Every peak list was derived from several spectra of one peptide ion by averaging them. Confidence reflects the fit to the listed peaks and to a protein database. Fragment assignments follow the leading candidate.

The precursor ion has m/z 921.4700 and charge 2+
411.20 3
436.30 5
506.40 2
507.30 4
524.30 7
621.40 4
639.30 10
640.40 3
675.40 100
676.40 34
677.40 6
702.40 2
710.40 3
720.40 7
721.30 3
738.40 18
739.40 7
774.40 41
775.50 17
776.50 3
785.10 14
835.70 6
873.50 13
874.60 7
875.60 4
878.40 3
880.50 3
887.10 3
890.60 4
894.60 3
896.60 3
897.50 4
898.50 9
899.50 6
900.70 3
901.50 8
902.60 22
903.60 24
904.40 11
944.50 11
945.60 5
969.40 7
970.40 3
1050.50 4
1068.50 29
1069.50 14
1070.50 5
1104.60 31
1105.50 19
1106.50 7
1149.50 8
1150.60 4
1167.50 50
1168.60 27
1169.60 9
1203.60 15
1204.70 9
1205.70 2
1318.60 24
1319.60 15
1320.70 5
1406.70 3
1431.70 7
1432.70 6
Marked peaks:
411.20	b4+
436.30	y4+
506.40	b5-H2O+
507.30	y5+
524.30	b5+
621.40	b6-H2O+
639.30	b6+
640.40	b6+ iso1
675.40	y7+
676.40	y7+ iso1
710.40	a7+
720.40	b7-H2O+
738.40	b7+
739.40	b7+ iso1
774.40	y8+
775.50	y8+ iso1
785.10	y15++
873.50	y9+
874.60	y9+ iso1
880.50	b8-H2O+
898.50	b8+
899.50	b8+ iso1
944.50	y10+
945.60	y10+ iso1
969.40	b9+
970.40	b9+ iso1
1050.50	b10-H2O+
1068.50	b10+
1069.50	b10+ iso1
1104.60	y11+
1105.50	y11+ iso1
1149.50	b11-H2O+
1150.60	b11-H2O+ iso1
1167.50	b11+
1168.60	b11+ iso1
1203.60	y12+
1204.70	y12+ iso1
1318.60	y13+
1319.60	y13+ iso1
1406.70	b14+
1431.70	y14+
1432.70	y14+ iso1
Best match: ATTHLDVC[Carbamidomethyl]AVVPAAGFGR [0.99]
Calculated mass: 1840.9254 Da; Intensity explained: 81%; Source protein: 2-C-methyl-D-erythritol 4-phosphate cytidylyltransferase (ispD, Q46893); Location: 2-19; Species: Escherichia coli; Residues whose order the peaks leave open: A1-T3, P12-A13, G15-R18

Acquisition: Sample source (organism): Escherichia coli. Peptides were fragmented with CID. The fragment scans are low resolution (about ±0.5 m/z).